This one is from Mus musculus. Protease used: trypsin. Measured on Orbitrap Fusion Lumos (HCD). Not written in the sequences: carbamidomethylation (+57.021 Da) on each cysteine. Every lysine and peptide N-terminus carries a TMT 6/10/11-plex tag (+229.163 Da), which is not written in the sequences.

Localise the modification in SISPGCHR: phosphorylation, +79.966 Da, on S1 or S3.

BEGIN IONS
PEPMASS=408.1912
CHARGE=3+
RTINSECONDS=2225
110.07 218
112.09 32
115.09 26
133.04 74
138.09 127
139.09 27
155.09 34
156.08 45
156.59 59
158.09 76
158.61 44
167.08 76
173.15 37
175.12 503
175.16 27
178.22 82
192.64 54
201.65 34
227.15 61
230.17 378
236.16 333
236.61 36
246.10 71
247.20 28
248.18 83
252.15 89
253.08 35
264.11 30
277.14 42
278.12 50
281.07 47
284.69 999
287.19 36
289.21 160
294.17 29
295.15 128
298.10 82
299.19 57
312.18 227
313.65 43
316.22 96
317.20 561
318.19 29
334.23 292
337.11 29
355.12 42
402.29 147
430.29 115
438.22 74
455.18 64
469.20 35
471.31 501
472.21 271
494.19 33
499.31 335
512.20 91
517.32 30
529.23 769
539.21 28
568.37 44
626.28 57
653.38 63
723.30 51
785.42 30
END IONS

Position of the modification: S3. Written out: SIS[+79.9663]PGCHR. S3 fits b1 at 317.20 and b2 at 430.29; the alternative, S1, fails to.

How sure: 99%
Ion assignments:
| m/z | ion |
|---|---|
| 110.07 | immonium H |
| 112.09 | immonium R-17 |
| 133.04 | immonium C(cam) |
| 156.59 | y2^2 |
| 158.09 | y1-17 |
| 175.12 | y1 |
| 230.17 | tag ion |
| 236.61 | y3^2 |
| 289.21 | a1 |
| 294.17 | y2-18 |
| 295.15 | y2-17 |
| 298.10 | int. CH |
| 312.18 | y2 |
| 313.65 | y5^2 |
| 317.20 | b1 |
| 355.12 | int. GCH |
| 402.29 | a2 |
| 430.29 | b2 |
| 455.18 | y3-17 |
| 472.21 | y3 |
| 499.31 | b3-98 |
| 512.20 | y4-17 |
| 529.23 | y4 |
| 626.28 | y5 |
| 653.38 | b5-98 |